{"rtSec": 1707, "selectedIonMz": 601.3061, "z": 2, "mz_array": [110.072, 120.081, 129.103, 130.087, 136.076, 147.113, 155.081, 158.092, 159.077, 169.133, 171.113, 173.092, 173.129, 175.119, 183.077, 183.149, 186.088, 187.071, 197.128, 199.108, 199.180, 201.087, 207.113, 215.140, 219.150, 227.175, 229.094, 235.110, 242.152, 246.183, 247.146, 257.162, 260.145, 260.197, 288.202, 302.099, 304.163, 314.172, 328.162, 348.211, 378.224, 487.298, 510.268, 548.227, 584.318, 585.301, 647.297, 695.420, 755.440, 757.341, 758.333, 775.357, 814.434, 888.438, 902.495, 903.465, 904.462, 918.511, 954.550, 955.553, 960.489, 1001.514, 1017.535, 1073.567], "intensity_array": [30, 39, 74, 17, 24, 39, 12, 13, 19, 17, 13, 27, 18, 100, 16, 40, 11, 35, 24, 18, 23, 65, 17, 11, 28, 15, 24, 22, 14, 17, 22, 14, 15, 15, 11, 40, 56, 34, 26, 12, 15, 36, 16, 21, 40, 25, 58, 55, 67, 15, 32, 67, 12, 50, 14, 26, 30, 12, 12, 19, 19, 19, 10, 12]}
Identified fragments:
mz,ion
158.092,y1-NH3+
173.092,a2+
175.119,y1+
183.077,b2-H2O+
201.087,b2+
304.163,y2+
314.172,b3+
548.227,y4+
647.297,y5+
757.341,y6-H2O+
758.333,y6-NH3+
775.357,y6+
888.438,y7+
1001.514,y8+
Putative IDs: {"EALLQVEDER": 0.99}
Modifications: none | Elemental formula: C50H84N14O20 | Calculated monoisotopic mass: 1200.5986 Da | Precursor error: -0.8 ppm | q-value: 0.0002 | Protein's organism: Bos taurus | Order taken from the database: E1-A2, E7-D8

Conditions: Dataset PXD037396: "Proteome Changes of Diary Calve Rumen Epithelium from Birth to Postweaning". Derived from Bos taurus. Sample conditions: strain: Holstein; material: rumen epithelium. The digest was prepared with trypsin. Spectra were recorded on Q Exactive HF using HCD fragmentation.